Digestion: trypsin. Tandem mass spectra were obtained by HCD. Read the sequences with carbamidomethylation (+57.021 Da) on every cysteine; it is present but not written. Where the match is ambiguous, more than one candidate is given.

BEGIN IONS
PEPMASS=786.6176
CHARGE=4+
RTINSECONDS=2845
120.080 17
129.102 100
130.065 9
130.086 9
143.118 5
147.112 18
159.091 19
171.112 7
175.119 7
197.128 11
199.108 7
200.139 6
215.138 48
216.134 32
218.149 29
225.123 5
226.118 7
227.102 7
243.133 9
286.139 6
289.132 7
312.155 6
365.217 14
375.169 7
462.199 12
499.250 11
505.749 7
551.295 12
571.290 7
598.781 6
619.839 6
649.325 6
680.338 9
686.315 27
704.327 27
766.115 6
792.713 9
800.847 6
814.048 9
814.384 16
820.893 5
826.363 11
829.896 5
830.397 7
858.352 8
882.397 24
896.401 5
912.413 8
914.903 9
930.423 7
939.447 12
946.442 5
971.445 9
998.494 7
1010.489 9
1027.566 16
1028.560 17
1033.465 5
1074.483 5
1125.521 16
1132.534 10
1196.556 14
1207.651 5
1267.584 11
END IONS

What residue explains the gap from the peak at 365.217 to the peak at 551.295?
Difference 186.078, in line with tryptophan (W) (residue mass 186.079).

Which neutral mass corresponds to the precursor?
(m/z − 1.00728) × 4 = 3142.441 Da.

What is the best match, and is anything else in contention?
ELSKMDPEGSKLLDDAM(ox)AADKSDEWFAK - 0.99

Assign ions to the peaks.
147.112: y1+
218.149: y2+
365.217: y3+
551.295: y4+
680.338: y5+
882.397: y7+
1010.489: y8+
505.749: y8++
1125.521: y9+
1196.556: y10+
598.781: y10++
1267.584: y11+
800.847: y14++
914.903: y16++
971.445: y17++
814.048: y22+++
243.133: b2+
704.327: b6+
930.423: b8+
1074.483: b10+
829.896: b15++
129.102: y1-H2O+
130.086: y1-NH3+
200.139: y2-H2O+
939.447: y17-CH4SO++
225.123: b2-H2O+
312.155: b3-H2O+
571.290: b5-H2O+
686.315: b6-H2O+
912.413: b8-H2O+
649.325: b12-H2O++
820.893: b15-H2O++
215.138: a2+
199.108: int(PE-CO)
216.134: int(SK)
227.102: int(PE)
375.169: int(KMD)
462.199: int(SKMD)
499.250: int(PEGSK)
120.080: imm F
159.091: imm W
814.384: y22+++ 13C
830.397: b15++ 13C

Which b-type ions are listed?
b2, b6, b8, b10 and b15.

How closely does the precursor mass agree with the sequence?
The expected m/z is 786.6191, making the error -2.0 ppm.

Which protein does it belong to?
Glyoxalase domain-containing protein 4 (GLOD4, Q9HC38), residues 278 to 305.

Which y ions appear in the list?
y1, y2, y3, y4, y5, y7, y8, y9, y10, y11, y14, y16, y17 and y22.